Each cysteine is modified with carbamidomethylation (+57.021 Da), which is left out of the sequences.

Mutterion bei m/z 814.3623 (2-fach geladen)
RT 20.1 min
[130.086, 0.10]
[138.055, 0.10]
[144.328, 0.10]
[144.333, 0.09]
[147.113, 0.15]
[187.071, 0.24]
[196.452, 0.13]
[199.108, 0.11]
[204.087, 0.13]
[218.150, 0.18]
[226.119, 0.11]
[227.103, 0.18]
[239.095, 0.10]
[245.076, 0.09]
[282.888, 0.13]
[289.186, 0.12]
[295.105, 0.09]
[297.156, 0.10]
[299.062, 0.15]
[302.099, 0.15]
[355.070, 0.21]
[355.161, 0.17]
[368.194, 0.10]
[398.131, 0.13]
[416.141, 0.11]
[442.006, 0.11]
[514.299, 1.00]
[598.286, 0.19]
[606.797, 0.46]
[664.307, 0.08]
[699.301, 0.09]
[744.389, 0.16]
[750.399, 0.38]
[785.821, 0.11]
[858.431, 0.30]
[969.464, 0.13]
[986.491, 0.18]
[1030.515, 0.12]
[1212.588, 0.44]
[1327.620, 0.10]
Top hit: GGGEDPEQNTEPQAAK (very high)
Mods: none; Matched intensity: 72%; Bonds covered: 9 of 15; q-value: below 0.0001; From protein: BRCA1-associated protein (BRAP, A0A671TXP1); Residues: 83-98; Measured neutral mass: 1626.710 Da
Explained peaks:
  147.113 y1
  218.150 y2
  289.186 y3
  514.299 y5
  744.389 y7
  858.431 y8
  986.491 y9
  1212.588 y11
  606.797 y11++
  1327.620 y12
  664.307 y12++
  416.141 b5
  130.086 y1-NH3
  969.464 y9-NH3
  598.286 y11-NH3++
  398.131 b5-H2O
  187.071 int. GE
  199.108 int. PE-CO
  226.119 int. PQ
  227.103 int. PE
  245.076 int. ED
  297.156 int. PQA
  302.099 int. GED
  355.161 int. PEQ
  368.194 int. PQAA

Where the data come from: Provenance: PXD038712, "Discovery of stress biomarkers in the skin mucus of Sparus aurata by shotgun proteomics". The sample originates from Sparus aurata. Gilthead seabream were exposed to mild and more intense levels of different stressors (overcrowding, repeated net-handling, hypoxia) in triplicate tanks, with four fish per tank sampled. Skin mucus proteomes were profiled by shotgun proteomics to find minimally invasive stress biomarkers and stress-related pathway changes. Experimental condition: material: skin mucus; treatment: hypoxia. Digested with trypsin. Instrument: Q Exactive.